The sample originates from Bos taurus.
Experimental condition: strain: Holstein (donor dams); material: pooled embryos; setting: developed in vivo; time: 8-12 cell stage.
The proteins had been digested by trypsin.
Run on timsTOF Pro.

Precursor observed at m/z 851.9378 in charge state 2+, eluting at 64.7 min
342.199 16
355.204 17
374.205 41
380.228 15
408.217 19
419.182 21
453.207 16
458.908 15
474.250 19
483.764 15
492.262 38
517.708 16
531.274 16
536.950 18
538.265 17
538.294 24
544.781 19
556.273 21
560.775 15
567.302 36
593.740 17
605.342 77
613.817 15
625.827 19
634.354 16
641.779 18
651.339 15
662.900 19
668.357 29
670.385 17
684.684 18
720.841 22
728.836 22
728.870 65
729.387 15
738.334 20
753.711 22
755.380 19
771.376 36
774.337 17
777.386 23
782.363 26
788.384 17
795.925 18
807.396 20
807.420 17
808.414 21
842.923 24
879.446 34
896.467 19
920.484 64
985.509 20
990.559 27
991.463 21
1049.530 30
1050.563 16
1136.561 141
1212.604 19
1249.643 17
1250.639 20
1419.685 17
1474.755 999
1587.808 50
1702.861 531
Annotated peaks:
1474.755 → y14
1702.861 → p
1136.561 → y10
605.342 → y5
728.870 → y14-H2O^2
920.484 → y8
1587.808 → y15
492.262 → y4
567.302 → b6
1049.530 → y9
842.923 → p-H2O^2
807.396 → y7
1250.639 → y11 13C
474.250 → y4-H2O
896.467 → b9
355.204 → y3
1249.643 → y11
1419.685 → b14
453.207 → int. SDLH
Putative peptide: DLPGALSELSDLHAHK
Probability: 0.99
Alternatives: none
Chemical formula: C74H119N21O25
Matched intensity: 71%
Backbone bonds with an ion: 11 of 15
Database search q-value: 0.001
Neutral mass: 1701.861 Da
Order not fixed by the main ion series: P3-A5, S10-D11, H15-K16